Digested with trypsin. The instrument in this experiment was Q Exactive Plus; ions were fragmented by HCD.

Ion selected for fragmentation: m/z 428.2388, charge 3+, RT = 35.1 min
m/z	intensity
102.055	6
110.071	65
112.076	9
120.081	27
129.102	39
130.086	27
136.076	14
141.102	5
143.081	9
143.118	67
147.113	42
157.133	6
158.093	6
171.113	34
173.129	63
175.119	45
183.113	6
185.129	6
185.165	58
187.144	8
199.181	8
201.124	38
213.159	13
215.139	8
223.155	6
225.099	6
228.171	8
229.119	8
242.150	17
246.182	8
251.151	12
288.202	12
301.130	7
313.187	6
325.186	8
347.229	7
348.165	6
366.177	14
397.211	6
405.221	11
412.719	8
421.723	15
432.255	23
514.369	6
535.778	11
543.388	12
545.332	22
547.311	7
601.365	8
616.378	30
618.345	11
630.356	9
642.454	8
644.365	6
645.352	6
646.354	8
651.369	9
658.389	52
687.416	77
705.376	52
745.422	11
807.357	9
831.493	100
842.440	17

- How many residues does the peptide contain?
  12 residues long.

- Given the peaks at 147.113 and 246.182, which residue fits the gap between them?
  It works out to 99.069, which fits valine (V) (residue mass 99.068).

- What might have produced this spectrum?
  VIDLHSAAETVK (0.99)

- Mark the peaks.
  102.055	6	imm E
110.071	65	imm H
112.076	9	?
120.081	27	?
129.102	39	y1-H2O
130.086	27	y1-NH3
136.076	14	?
141.102	5	?
143.081	9	?
143.118	67	?
147.113	42	y1
157.133	6	?
158.093	6	?
171.113	34	?
173.129	63	?
175.119	45	?
183.113	6	?
185.129	6	?
185.165	58	a2
187.144	8	?
199.181	8	?
201.124	38	?
213.159	13	b2
215.139	8	?
223.155	6	?
225.099	6	?
228.171	8	y2-H2O
229.119	8	?
242.150	17	?
246.182	8	y2
251.151	12	?
288.202	12	?
301.130	7	?
313.187	6	?
325.186	8	?
347.229	7	y3
348.165	6	?
366.177	14	int(DLH)
397.211	6	?
405.221	11	?
412.719	8	y8-H2O²⁺
421.723	15	y8²⁺
432.255	23	?
514.369	6	?
535.778	11	y10²⁺
543.388	12	?
545.332	22	?
547.311	7	y5
601.365	8	?
616.378	30	?
618.345	11	y6
630.356	9	?
642.454	8	?
644.365	6	?
645.352	6	?
646.354	8	?
651.369	9	?
658.389	52	?
687.416	77	?
705.376	52	y7
745.422	11	?
807.357	9	?
831.493	100	?
842.440	17	y8

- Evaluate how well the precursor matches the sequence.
  Referenced to the computed m/z of 428.2382, the error is +1.3 ppm.

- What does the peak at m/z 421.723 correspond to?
  That's y8²⁺ at m/z 421.723, in other words the last 8 residues (HSAAETVK), charge 2+.

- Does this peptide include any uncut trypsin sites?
  Zero missed sites.

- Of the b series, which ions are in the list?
  b2.